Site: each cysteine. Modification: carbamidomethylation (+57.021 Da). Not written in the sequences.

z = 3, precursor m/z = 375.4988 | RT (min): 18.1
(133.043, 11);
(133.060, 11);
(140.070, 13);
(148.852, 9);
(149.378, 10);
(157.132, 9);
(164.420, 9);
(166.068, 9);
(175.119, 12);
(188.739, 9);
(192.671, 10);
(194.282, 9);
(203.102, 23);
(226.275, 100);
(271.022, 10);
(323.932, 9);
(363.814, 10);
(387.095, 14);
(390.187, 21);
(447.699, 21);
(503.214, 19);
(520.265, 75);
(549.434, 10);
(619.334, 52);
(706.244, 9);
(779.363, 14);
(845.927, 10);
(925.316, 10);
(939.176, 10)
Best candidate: TEDCVGCKR
Conf.: secure
Calculated monoisotopic mass: 1123.4750 Da
Mass error: -0.4 ppm
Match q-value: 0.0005
Annotated peaks:
imm(C(cam)) 133.043
y1 175.119
a2 203.102
y6++ 390.187
y7++ 447.699
y8-H2O++ 503.214
y4 520.265
y5 619.334
y6 779.363

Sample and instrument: Species listed for the study: Synechocystis sp. PCC 6803 and Chlamydomonas reinhardtii. Digitonin lysis, anti-VIPP1 (Protein A Dynabeads) or anti-FLAG M2 immunoprecipitation, SDS-PAGE, in-gel reduction, alkylation and trypsin digestion; nano-LC C18 with Orbitrap Exploris 480 FAIMS DDA or Orbitrap Astral DIA. Proteins were cut into peptides with trypsin. Ions fragmented via HCD.